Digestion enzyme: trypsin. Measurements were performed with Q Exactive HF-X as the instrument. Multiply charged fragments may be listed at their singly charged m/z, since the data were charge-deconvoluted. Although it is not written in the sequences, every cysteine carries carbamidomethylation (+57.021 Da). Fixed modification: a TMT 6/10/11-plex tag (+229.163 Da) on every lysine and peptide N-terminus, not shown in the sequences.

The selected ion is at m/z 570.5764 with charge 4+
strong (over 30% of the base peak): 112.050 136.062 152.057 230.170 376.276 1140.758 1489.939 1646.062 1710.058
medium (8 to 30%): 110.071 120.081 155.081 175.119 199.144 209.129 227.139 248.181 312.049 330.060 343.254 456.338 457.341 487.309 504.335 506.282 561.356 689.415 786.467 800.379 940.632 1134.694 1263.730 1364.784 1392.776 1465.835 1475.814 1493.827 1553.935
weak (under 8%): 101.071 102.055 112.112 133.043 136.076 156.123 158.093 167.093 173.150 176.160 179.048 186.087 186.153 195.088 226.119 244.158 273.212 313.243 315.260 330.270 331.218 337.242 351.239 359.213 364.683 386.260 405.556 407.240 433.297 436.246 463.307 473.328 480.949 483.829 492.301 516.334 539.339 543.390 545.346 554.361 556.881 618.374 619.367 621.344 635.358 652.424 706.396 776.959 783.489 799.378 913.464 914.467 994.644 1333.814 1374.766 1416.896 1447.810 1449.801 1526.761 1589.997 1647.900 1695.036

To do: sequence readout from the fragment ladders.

The precursor sits at m/z 570.5764 with charge 4+, so the neutral mass is 2278.276 Da.

y ions: C-terminus first, starting mass water plus a proton (19.018):
y1 376.276: +357.258 = K(+229.16)
y2 504.335: +128.059 = Q
y3 561.356: +57.021 = G
y ion 689.415: +128.059 = a mass that would fit Q, or A + G
y ion 786.467: +97.052 = P
Step from the last y ion to MH+: 1492.82 = an unresolved gap

With a proton (1.007) as the starting point, the b ladder from the N-terminus reads:
b1 359.213: +358.206 = E with the terminal +229.16
b2 506.282: +147.069 = F
b3 619.367: +113.085 = L/I
b4 706.396: +87.029 = S
b6 1134.694: +428.298 = a mass that would fit A + K(+229.16)
b7 1263.730: +129.036 = E
b8 1392.776: +129.046 = E
b9 1493.827: +101.051 = T
b11 1647.900: +154.073 = a mass that would fit G + P

b 1647.900 plus y 689.415 differs from the neutral mass plus two protons by 57.02 = G
b 1647.900 plus y 561.356 differs from the neutral mass plus two protons by 71.04 = A

The steps fix EFLS(428.298 Da)EETPGAGQK, where a mass stands for residues that they leave open. Leu and Ile weigh the same, so both are written L.

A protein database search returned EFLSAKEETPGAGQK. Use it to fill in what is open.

428.298 Da is AK[+229.1629], whose residues add up to 428.295.
Calculated mass 2278.278 Da; observed 2278.276 Da.

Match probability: 0.99
Fragment assignments: 101.071 is imm Q, 102.055 is imm E, 120.081 is imm F, 186.087 is GAG internal, 226.119 is PGA internal, 230.170 is tag ion, 244.158 is y2-NH3^2+, 331.218 is a1, 359.213 is b1, 376.276 is y1, 487.309 is y2-NH3, 504.335 is y2, 506.282 is b2, 516.334 is SAK internal, 561.356 is y3, 619.367 is b3, 689.415 is y5, 706.396 is b4, 786.467 is y6, 1134.694 is b6, 1263.730 is b7, 1364.784 is a8, 1374.766 is b8-H2O, 1392.776 is b8, 1465.835 is a9, 1475.814 is b9-H2O, 1493.827 is b9, 1647.900 is b11